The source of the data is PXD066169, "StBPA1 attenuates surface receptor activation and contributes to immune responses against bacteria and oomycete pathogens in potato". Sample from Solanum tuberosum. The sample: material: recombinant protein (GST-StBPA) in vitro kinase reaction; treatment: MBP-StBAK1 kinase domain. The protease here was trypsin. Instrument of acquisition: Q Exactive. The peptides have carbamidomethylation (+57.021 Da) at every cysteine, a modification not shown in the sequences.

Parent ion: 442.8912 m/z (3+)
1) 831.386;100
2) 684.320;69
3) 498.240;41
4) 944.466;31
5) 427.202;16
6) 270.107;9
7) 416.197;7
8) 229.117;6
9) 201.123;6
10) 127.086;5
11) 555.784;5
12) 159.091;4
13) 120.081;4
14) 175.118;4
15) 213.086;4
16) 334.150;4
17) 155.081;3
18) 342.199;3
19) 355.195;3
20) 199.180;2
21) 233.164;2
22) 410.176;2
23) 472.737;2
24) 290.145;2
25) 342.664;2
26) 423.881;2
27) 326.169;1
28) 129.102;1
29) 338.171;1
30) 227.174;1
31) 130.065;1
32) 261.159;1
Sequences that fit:
  GPDIIFWAHDR, probability 99%
Modified residues: none
Elemental formula: C62H87N17O16
Precursor mass error: +0.1 ppm
Share of listed intensity explained: 97%
Bonds covered: 10 of 10
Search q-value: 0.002
Protein match: Maltose/maltodextrin-binding periplasmic protein (malE, P0AEX9)
Position in protein: 82-92
Observed mass: 1325.652 Da
Termini: one end was not made by the enzyme
Identified fragments:
  120.08 F immonium
  127.09 a2
  155.08 b2
  159.09 W immonium
  175.12 y1
  199.18 internal-II-CO
  201.12 internal-DI-CO
  213.09 internal-PD
  227.17 internal-II
  229.12 internal-DI
  233.16 internal-IF-CO
  261.16 internal-IF
  270.11 b3
  290.15 y2
  326.17 internal-PDI
  334.15 y5-NH3++
  342.20 internal-DII
  342.66 y5++
  410.18 y3-NH3
  416.20 y6++
  423.88 y10+++
  427.20 y3
  472.74 y7++
  498.24 y4
  684.32 y5
  831.39 y6
  944.47 y7